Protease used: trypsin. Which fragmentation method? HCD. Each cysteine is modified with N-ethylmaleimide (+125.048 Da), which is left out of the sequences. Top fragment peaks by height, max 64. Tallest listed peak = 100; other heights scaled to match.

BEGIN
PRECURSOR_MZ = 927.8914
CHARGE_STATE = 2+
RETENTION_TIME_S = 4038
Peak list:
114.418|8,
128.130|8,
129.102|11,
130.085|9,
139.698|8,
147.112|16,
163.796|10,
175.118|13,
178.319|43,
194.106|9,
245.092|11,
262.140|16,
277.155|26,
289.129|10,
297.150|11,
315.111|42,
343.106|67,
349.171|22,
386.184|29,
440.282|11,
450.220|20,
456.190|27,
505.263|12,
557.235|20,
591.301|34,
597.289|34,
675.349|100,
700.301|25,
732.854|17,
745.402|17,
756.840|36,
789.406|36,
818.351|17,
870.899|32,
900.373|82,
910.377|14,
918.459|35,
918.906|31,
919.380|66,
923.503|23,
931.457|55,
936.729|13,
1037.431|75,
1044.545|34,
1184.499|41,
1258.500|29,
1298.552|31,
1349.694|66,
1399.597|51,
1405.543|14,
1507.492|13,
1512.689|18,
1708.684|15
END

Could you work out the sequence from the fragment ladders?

Precursor m/z = 927.8914, charge = 2+, neutral mass = 1853.768 Da.

y series, read from the C-terminus, beginning at water plus a proton (19.018):
y1 147.112: +128.094 = K
y2 262.140: +115.028 = D
y3 349.171: +87.031 = S
y4 450.220: +101.049 = T
y5 597.289: +147.069 = F
y 900.373: +303.084 = unidentified residues
y 1037.431: +137.058 = H
y 1184.499: +147.068 = F
y 1298.552: +114.053 = N
y 1399.597: +101.045 = T
y 1512.689: +113.092 = L/I
Step from the last y ion to MH+: 342.09 = perhaps C(+125.05) + N (order unknown)

Reading from the N-terminal end, the b series starts at a proton (1.007):
b2 343.106: +342.099 = perhaps C(+125.05) + N (order unknown)
b3 456.190: +113.084 = L/I
b4 557.235: +101.045 = T
b6 818.351: +261.116 = perhaps F + N (order unknown)
b 1258.500: +440.149 = unidentified residues
b 1708.684: +450.184 = unidentified residues
End of the b ladder to MH+ - H2O: 128.08 = K

Together the steps give [342.099 Da]LTNFH[303.084 Da]FTSDK, with each open stretch written as its mass. L is written for L/I.

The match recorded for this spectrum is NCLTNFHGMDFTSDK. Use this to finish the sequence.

342.099 Da is NC[Nethylmaleimide], whose residues add up to 342.100.
303.084 Da is GMD, whose residues add up to 303.089.
Peptide mass: 1853.771 Da (calculated).

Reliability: 99%
Matched peaks: [(900.37, "y(8)"), (1037.43, "y(9)"), (343.11, "b(2)"), (919.38, "parent-NH3^2+"), (1399.60, "y(12)"), (315.11, "a(2)"), (1184.50, "y(10)"), (756.84, "y(13)^2+"), (597.29, "y(5)"), (1298.55, "y(11)"), (1258.50, "b(10)"), (456.19, "b(3)"), (700.30, "y(12)^2+"), (349.17, "y(3)"), (450.22, "y(4)"), (557.24, "b(4)"), (1512.69, "y(13)"), (818.35, "b(6)"), (147.11, "y(1)"), (262.14, "y(2)"), (1708.68, "b(14)"), (1405.54, "b(11)"), (129.10, "y(1)-H2O"), (130.09, "y(1)-NH3")]